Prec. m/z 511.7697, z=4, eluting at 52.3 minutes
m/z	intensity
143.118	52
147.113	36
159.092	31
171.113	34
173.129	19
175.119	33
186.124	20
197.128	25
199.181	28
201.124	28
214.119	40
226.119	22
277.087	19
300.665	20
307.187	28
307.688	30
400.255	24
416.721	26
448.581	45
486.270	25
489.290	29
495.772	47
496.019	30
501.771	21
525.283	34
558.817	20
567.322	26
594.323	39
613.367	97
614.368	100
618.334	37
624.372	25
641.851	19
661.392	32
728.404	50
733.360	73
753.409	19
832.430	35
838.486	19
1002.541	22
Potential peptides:
1. M[Oxidation]EVNVPDKLAVVDEWRK (prob. 99%)
PTMs: oxidation on M1 | Elemental formula: C90H146N24O28S | Mass error: +1.8 ppm | Intensity explained: 44% | Cleavages seen: 8 of 16 | Species: Bos taurus | Precursor neutral mass: 2043.050 Da
Explained peaks:
613.367 y10-H2O²⁺
733.360 y5
728.404 y12²⁺
495.772 p-CH4SO⁴⁺
618.334 y4
147.113 y1
832.430 y6
159.092 immonium W
496.019 p-CH4SO⁴⁺ isotope
489.290 y3
416.721 y6²⁺
624.372 int. PDKLAV
1002.541 y8
501.771 y8²⁺
300.665 y4-H2O²⁺
277.087 b2

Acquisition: Species sampled: Bos taurus. Experimental condition: strain: German Holstein; material: kidney cortex and medulla; medium: total mixed ration, 15% crude protein. Peptides were produced with trypsin as the protease. Which instrument? Q Exactive HF.